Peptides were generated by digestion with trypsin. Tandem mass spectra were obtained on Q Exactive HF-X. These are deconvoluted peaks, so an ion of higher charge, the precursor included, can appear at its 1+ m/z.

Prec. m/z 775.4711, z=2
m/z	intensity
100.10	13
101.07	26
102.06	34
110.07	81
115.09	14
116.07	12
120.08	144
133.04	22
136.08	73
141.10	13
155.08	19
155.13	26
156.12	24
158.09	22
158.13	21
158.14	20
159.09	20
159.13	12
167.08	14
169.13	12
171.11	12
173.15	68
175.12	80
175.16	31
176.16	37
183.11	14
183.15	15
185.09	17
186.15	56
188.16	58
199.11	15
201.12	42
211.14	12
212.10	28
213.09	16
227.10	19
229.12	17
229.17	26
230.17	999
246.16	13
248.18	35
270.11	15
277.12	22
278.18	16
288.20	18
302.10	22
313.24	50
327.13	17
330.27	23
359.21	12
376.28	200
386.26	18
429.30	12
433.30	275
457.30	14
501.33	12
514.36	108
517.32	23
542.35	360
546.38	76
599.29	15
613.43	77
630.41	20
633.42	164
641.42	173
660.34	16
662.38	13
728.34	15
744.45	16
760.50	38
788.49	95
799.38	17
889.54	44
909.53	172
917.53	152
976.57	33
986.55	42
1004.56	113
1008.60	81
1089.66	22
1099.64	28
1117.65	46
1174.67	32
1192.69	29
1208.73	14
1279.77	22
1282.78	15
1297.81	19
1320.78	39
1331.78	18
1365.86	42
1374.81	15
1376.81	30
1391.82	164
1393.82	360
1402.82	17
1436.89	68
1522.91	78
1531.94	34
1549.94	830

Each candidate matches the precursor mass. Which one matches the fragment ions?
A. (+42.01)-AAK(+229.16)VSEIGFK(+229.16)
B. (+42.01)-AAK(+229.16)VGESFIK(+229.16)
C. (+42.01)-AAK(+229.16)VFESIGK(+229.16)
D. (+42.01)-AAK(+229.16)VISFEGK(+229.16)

C ((+42.01)-AAK(+229.16)VFESIGK(+229.16)).

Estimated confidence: 99%
Fragment annotation: Imm-E 102.06, Imm-F 120.08, b2-H2O 167.08, b2 185.09, tag ion 230.17, y1 376.28, y2 433.30, a3 514.36, b3 542.35, y3 546.38, a4 613.43, y4 633.42, b4 641.42, y5-H2O 744.45, a5 760.50, b5 788.49, a6 889.54, y6 909.53, b6 917.53, a7 976.57, b7-H2O 986.55, b7 1004.56, y7 1008.60, a8 1089.66, b8-H2O 1099.64, b8 1117.65, b9 1174.67, y8 1365.86, y9 1436.89, precursor 1549.94